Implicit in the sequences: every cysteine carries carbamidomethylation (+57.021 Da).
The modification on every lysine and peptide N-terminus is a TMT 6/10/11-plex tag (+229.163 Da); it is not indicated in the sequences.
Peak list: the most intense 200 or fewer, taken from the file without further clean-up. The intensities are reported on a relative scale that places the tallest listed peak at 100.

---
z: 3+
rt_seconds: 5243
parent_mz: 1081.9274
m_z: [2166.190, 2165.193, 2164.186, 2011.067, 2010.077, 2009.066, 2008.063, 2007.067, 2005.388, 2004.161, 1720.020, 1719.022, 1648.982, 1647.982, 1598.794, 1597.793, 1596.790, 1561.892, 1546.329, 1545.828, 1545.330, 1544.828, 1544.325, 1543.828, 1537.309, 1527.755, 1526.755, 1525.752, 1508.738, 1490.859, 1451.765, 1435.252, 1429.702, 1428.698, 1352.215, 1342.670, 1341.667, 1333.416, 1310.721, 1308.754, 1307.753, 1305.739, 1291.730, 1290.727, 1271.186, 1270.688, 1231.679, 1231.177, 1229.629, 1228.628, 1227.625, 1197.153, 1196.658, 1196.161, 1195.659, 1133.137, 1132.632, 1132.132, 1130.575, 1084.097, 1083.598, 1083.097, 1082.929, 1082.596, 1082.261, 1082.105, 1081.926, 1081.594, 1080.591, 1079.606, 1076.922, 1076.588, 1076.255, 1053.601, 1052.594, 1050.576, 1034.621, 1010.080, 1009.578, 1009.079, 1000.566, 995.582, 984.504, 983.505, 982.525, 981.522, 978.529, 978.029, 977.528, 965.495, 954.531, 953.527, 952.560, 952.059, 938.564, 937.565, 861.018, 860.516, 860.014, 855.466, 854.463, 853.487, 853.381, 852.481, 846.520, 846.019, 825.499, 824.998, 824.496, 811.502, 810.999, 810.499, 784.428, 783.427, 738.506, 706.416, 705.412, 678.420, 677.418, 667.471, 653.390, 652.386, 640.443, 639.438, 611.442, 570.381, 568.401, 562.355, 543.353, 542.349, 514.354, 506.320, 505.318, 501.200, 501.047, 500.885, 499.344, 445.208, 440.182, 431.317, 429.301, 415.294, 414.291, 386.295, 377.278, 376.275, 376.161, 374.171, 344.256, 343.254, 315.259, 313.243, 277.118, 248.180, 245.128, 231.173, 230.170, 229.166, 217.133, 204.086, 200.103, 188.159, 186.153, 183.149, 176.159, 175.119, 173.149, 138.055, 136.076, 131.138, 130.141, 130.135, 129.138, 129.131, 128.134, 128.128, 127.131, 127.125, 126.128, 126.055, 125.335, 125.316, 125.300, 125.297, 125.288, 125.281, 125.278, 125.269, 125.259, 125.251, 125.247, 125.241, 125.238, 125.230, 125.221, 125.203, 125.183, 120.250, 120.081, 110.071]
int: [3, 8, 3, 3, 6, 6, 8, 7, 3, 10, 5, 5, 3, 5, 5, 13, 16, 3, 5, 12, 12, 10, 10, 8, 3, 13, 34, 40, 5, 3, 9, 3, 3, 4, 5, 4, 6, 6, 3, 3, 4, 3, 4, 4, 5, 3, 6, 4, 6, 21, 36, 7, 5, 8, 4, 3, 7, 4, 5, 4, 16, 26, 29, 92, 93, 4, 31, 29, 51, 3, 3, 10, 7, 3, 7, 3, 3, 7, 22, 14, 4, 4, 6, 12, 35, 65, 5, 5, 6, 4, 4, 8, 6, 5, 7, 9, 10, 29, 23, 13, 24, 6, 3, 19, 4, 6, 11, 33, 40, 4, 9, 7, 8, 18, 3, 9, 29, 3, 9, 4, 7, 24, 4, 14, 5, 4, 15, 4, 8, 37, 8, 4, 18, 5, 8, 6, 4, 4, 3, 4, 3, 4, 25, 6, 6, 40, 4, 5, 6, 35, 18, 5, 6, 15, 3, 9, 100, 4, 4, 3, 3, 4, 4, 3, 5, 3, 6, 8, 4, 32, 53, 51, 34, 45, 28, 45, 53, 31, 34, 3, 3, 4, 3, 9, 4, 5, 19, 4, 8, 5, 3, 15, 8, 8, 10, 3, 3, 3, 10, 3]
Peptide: LAQYFEVPLKAPSNPFEAMFEK (99%)
Intensity explained: 77%; Bond coverage: 20 of 21; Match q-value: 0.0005; Protein match: Glutathione S-transferase kappa (gstk1, A0A8C4ZDY6); Protein positions: 72-93; Organism: Gadus morhua; Neutral mass: 3242.760 Da; Residues the ladder does not order: P8-L9
Assignments: intact tag (230.17) | prec³⁺ iso1 (1082.26) | prec³⁺ iso2 (1082.60) | b6 (981.52) | tag reporter (130.14) | tag reporter (127.13) | tag reporter (130.14) | tag reporter (129.13) | tag reporter (128.13) | y11 (1525.75) | y1 (376.28) | b10²⁺ (824.50) | b3 (542.35) | y8 (1227.63) | b1 (343.25) | b6 iso1 (982.53) | tag reporter (129.14) | tag reporter (126.13) | y11 iso1 (1526.76) | b10²⁺ iso1 (825.00) | tag reporter (131.14) | tag reporter (127.13) | prec³⁺ (1081.93) | b4 (705.41) | b11²⁺ iso1 (860.52) | prec³⁺ iso3 (1082.93) | tag reporter (128.13) | b2 (414.29) | y3 (652.39) | y5 (854.46) | b11²⁺ (860.01) | b14²⁺ iso1 (1009.58) | y8 iso1 (1228.63) | b5 (852.48) | a1 (315.26) | y2 (505.32) | y4 (783.43) | y12 (1596.79) | int PLK (568.40) | b14²⁺ (1009.08) | int PLKA (639.44) | y12 iso1 (1597.79) | y11 iso2 (1527.76) | y5 iso1 (855.47) | y6 (983.51) | b10²⁺ iso2 (825.50) | b11²⁺ iso2 (861.02) | imm(F) (120.08) | prec-NH3³⁺ iso1 (1076.59) | a4 (677.42) | intact tag iso1 (231.17) | b4 iso1 (706.42) | b17²⁺ iso1 (1196.16) | a6 (953.53) | b3 iso1 (543.35) | a3 (514.35) | y4 iso1 (784.43) | y15 iso1 (2165.19) | b14²⁺ iso2 (1010.08) | y3 iso1 (653.39) | b17²⁺ iso3 (1197.15) | y16²⁺ iso1 (1132.63) | prec-NH3³⁺ (1076.26) | b5 iso1 (853.49) | y6 iso1 (984.50) | b18²⁺ iso1 (1231.68) | b13²⁺ iso1 (952.56) | y9 (1341.67) | y13²⁺ (977.53) | y1 iso1 (377.28) | a2 (386.30) | int FE (277.12) | b1 iso1 (344.26) | y8 iso2 (1229.63) | b10 (1647.98) | y12 iso2 (1598.79) | y13²⁺ iso2 (978.53) | int PFE (374.17) | b11 iso1 (1720.02) | b13²⁺ (952.06) | y7 (1130.58) | b17²⁺ iso2 (1196.66) | y13²⁺ iso1 (978.03) | y11-NH3 (1508.74) | b11 (1719.02) | y6-H2O (965.50) | a6 iso1 (954.53) | b18²⁺ (1231.18) | b9 iso1 (1291.73) | b17²⁺ (1195.66) | y10 (1428.70) | b9 (1290.73) | y16²⁺ (1132.13) | b2 iso1 (415.29) | y9 iso1 (1342.67) | b14-NH3²⁺ (1000.57) | int PF-CO (217.13) | int PLKA iso1 (640.44) | int PFEA (445.21) | imm(Y) (136.08) | int VPLK (667.47) | y2 iso1 (506.32) | y10 iso1 (1429.70) | int YFE (440.18) | y15 (2164.19) | b10 iso1 (1648.98) | y15 iso2 (2166.19) | prec-NH3³⁺ iso2 (1076.92) | y16²⁺ iso2 (1133.14) | a4 iso1 (678.42) | int PF (245.13) | int KA (429.30) | int AQ (200.10)

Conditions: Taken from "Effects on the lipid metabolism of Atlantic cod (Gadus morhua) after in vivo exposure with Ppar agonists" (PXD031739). The sample material stems from Gadus morhua. Recorded for this sample: material: liver. Protein digestion was performed with trypsin. Acquisition details: instrument Q Exactive, fragmentation HCD.